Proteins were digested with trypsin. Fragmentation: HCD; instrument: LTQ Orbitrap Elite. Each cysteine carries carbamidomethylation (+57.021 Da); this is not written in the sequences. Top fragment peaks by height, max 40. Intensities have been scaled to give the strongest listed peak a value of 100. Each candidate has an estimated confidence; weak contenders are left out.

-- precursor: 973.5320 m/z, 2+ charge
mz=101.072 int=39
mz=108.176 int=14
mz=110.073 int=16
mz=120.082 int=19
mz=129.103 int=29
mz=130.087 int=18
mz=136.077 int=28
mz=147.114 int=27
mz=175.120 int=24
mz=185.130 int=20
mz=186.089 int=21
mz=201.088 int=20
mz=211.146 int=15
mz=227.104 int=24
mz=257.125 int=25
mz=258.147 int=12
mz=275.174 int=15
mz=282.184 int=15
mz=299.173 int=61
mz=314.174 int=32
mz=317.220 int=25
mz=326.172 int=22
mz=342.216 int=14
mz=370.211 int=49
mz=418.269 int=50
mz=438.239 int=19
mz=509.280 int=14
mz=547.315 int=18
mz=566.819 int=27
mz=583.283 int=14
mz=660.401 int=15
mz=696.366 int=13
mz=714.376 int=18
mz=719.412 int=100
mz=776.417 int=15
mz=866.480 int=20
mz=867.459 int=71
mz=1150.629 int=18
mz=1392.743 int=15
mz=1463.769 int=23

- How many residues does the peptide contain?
  The peptide has 18 residues.

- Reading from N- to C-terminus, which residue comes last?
  That is lysine (K).

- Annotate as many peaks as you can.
  101.07 Imm-Q | 120.08 Imm-F | 129.10 y1-H2O | 130.09 y1-NH3 | 136.08 Imm-Y | 147.11 y1 | 185.13 int AI | 186.09 int GQ | 211.15 int PL | 257.13 int GQA | 258.15 y2-NH3 | 275.17 y2 | 282.18 int PLA | 299.17 b3 | 342.22 a4 | 370.21 b4 | 438.24 y3 | 509.28 y4 | 547.32 y9^2+ | 719.41 y6 | 866.48 y7 | 1150.63 y10 | 1392.74 y12 | 1463.77 y13

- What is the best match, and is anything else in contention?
  LGQAIANQGNLFPLAYQK (0.99)

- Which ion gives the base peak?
  For m/z 719.412, the assignment is y6: the last 6 residues (PLAYQK), charge 1+.

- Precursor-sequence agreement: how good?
  Theoretical m/z = 973.5283, thus error = +3.7 ppm.

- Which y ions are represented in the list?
  y1, y2, y3, y4, y6, y7, y9, y10, y12 and y13.

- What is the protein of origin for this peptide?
  Protein kinase domain-containing protein (CAALFM_C502560CA, Q5AGB0), residues 142 to 159.